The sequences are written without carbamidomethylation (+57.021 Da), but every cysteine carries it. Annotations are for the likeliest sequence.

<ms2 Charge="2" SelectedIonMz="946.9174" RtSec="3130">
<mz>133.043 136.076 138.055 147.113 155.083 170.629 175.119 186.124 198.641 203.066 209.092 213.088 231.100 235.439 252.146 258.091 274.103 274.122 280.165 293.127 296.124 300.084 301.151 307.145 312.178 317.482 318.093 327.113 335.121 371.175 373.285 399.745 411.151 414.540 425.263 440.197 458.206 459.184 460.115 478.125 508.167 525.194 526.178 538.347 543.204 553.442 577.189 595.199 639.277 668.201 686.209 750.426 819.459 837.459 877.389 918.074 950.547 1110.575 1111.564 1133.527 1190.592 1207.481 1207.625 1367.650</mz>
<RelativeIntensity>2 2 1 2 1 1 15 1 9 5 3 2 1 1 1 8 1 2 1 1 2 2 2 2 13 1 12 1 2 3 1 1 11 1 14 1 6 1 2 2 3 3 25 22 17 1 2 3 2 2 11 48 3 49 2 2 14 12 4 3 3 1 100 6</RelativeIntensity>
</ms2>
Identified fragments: 175.119 is y1+ +R; 312.178 is y2+ +H; 425.263 is y3+ +I; 538.347 is y4+ +I; 750.426 is y6+ +PD; 837.459 is y7+ +S; 950.547 is y8+ +L; 1110.575 is y9+ +C; 1207.625 is y10+ +P; 1367.650 is y11+ +C; 209.092 is b2+ +(pyro)-QP; 296.124 is b3+ +S; 411.151 is b4+ +D; 526.178 is b5+ +D; 686.209 is b6+ +C; 1190.592 is y10-NH3+; 508.167 is b5-H2O+; 668.201 is b6-H2O+; 203.066 is SD internal; 213.088 is PD internal; 258.091 is CP internal; 274.122 is CL internal; 300.084 is SDD-H2O internal; 318.093 is SDD internal; 371.175 is PCL internal; 458.206 is PCLS internal; 478.125 is SDDC internal; 133.043 is immonium C(cam)
Hits:
1. (pyro)-QPSDDCPCLSPDIIHR [0.99]
Chemical formula: C78H121N23O28S2
Error: +0.5 ppm
Share of listed intensity explained: 82%
Bonds covered: 13 of 15
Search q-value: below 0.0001
Measured neutral mass: 1891.820 Da

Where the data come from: Biological source: Schistosoma mansoni. Experimental condition: material: esophageal fragment; time: adult, 45 days after mouse infection. Protease: trypsin.